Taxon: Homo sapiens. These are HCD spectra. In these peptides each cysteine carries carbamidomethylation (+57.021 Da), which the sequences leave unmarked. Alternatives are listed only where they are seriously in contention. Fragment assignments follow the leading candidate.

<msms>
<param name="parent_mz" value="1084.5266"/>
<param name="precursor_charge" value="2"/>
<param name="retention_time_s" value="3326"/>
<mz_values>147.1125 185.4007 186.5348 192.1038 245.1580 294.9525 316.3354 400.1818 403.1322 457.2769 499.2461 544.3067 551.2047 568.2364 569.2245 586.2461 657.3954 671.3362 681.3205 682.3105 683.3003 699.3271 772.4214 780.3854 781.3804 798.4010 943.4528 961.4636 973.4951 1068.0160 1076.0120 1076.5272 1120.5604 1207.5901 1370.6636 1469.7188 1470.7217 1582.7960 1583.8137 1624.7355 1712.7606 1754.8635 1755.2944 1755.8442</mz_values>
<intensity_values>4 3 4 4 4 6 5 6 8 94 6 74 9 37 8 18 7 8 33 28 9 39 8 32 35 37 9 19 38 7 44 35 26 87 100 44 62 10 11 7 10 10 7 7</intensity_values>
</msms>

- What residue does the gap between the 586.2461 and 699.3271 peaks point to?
  The residue mass of leucine or isoleucine (L/I) is 113.0841, which matches the gap of 113.0810.

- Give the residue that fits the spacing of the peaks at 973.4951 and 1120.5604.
  The difference is 147.0653, which corresponds to phenylalanine (F), residue mass 147.0684.

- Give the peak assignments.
  y1 +K = 147.1125; y4 +PNV = 457.2769; y5 +S = 544.3067; y6 +I = 657.3954; y7 +D = 772.4214; y9 +SN = 973.4951; y10 +F = 1120.5604; y11 +S = 1207.5901; y12 +Y = 1370.6636; y13 +V = 1469.7188; y14 +I = 1582.7960; y16 +GD = 1754.8635; b6 = 586.2461; b7 +I = 699.3271; b8 +V = 798.4010; b9 +Y = 961.4636; b15 = 1624.7355; b6-H2O = 568.2364; b6-NH3 = 569.2245; b7-H2O = 681.3205; b7-NH3 = 682.3105; b8-H2O = 780.3854; b8-NH3 = 781.3804; b9-H2O = 943.4528; a7 = 671.3362; prec-NH3++ = 1076.0120; internal LNGD = 400.1818; y13 iso1 = 1470.7217

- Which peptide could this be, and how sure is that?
  1. EGLNGDIVYSFSNDISPNVK (0.99)

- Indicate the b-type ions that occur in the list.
  b6, b7, b8, b9 and b15.

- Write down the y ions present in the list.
  y1, y4, y5, y6, y7, y9, y10, y11, y12, y13, y14 and y16.

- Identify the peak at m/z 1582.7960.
  That peak, m/z 1582.7960, is y14: the last 14 residues (IVYSFSNDISPNVK), charge 1+.

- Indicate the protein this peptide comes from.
  Protocadherin alpha-4 (PCDHA4, Q9UN74), residues 271 to 290.